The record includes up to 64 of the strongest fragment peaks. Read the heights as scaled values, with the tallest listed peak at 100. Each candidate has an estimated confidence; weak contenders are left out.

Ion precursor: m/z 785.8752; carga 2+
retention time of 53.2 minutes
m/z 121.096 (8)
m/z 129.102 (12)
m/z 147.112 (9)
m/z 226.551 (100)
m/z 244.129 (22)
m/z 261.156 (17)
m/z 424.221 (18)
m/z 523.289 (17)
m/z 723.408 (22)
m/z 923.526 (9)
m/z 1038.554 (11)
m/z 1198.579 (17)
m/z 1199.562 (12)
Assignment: SGVEC[+57.0215]DSISIVYNK [near certain]
Modified residues: carbamidomethylation on C5; Precursor error: +0.9 ppm; Share of listed intensity explained: 56%; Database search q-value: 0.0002; Protein: ATP synthase subunit gamma, mitochondrial (FOMPIDRAFT_1022554, S8FYH9); Position in protein: 176-189
Assignments:
  129.10 y1-H2O+
  147.11 y1+
  244.13 b3+
  261.16 y2+
  424.22 y3+
  523.29 y4+
  723.41 y6+
  923.53 y8+
  1038.55 y9+
  1198.58 y10+

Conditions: Organism of origin: Fomitopsis pinicola. Proteins were cut into peptides with trypsin. Mass spectrometer used: Orbitrap Exploris 480.